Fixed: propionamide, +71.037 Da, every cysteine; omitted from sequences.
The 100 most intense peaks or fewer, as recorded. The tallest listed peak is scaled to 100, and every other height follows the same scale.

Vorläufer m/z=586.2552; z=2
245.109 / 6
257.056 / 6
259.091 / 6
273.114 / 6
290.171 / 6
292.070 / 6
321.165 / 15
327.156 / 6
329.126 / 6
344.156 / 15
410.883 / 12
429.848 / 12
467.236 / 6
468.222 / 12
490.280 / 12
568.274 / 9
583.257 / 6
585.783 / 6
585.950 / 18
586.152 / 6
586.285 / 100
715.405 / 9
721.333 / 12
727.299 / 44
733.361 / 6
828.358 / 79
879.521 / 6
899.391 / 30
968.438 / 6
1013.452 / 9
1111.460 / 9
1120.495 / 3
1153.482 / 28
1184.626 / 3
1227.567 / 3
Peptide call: ASNATGSDFCK
Confidence: 99%
Elemental formula: C47H74N14O19S | Calculated mass: 1170.4975 Da | Precursor mass error: -1.4 ppm | Cleavages seen: 7 of 10 | From protein: Titin (A0A8P4FY84) | Location: 3341-3351 | Order not shown by the fragments: A1-S2, G6-S7, C10-K11
Peak assignments: 273.114 -> b3+, 321.165 -> y2+, 344.156 -> b4+, 468.222 -> y3+, 583.257 -> y4+, 727.299 -> y6+, 828.358 -> y7+, 899.391 -> y8+, 1013.452 -> y9+

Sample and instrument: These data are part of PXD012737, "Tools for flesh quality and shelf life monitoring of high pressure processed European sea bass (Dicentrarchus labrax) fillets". Biological source: Dicentrarchus labrax. Experimental condition: run type: pooled QC. Digestion was done with trypsin. What were the spectra measured on? TripleTOF 5600.